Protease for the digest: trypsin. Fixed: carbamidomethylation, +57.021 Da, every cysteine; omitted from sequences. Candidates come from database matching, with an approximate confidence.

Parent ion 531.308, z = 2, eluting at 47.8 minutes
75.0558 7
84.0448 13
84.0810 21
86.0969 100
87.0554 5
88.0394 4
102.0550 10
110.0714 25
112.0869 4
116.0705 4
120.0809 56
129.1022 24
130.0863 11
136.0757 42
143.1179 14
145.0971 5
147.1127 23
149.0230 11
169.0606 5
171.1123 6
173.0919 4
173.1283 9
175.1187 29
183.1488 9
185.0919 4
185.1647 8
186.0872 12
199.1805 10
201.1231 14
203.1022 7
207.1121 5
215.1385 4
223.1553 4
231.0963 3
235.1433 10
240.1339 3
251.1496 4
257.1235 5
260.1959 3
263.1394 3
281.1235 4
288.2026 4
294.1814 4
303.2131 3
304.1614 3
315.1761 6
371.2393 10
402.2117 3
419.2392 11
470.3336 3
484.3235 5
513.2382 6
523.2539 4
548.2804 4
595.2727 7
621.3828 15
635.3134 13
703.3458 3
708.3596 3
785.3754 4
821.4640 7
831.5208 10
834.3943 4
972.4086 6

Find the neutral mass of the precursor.
1060.601 Da. Working: subtract the proton mass 1.00728 from the m/z, then multiply by 2.

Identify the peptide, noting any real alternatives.
TEPIHIPVR
Reliability: 0.99

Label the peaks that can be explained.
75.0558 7 unknown
84.0448 13 E-H2O immonium
84.0810 21 unknown
86.0969 100 L/I immonium
87.0554 5 unknown
88.0394 4 unknown
102.0550 10 E immonium
110.0714 25 H immonium
112.0869 4 R-NH3 immonium
116.0705 4 unknown
120.0809 56 unknown
129.1022 24 unknown
130.0863 11 unknown
136.0757 42 unknown
143.1179 14 unknown
145.0971 5 unknown
147.1127 23 unknown
149.0230 11 unknown
169.0606 5 unknown
171.1123 6 unknown
173.0919 4 unknown
173.1283 9 unknown
175.1187 29 y_1
183.1488 9 unknown
185.0919 4 unknown
185.1647 8 unknown
186.0872 12 unknown
199.1805 10 unknown
201.1231 14 unknown
203.1022 7 a_2
207.1121 5 unknown
215.1385 4 unknown
223.1553 4 unknown
231.0963 3 b_2
235.1433 10 unknown
240.1339 3 unknown
251.1496 4 unknown
257.1235 5 unknown
260.1959 3 unknown
263.1394 3 unknown
281.1235 4 unknown
288.2026 4 unknown
294.1814 4 unknown
303.2131 3 unknown
304.1614 3 unknown
315.1761 6 unknown
371.2393 10 y_3
402.2117 3 unknown
419.2392 11 unknown
470.3336 3 unknown
484.3235 5 y_4
513.2382 6 unknown
523.2539 4 unknown
548.2804 4 unknown
595.2727 7 unknown
621.3828 15 y_5
635.3134 13 unknown
703.3458 3 unknown
708.3596 3 unknown
785.3754 4 unknown
821.4640 7 unknown
831.5208 10 y_7
834.3943 4 unknown
972.4086 6 unknown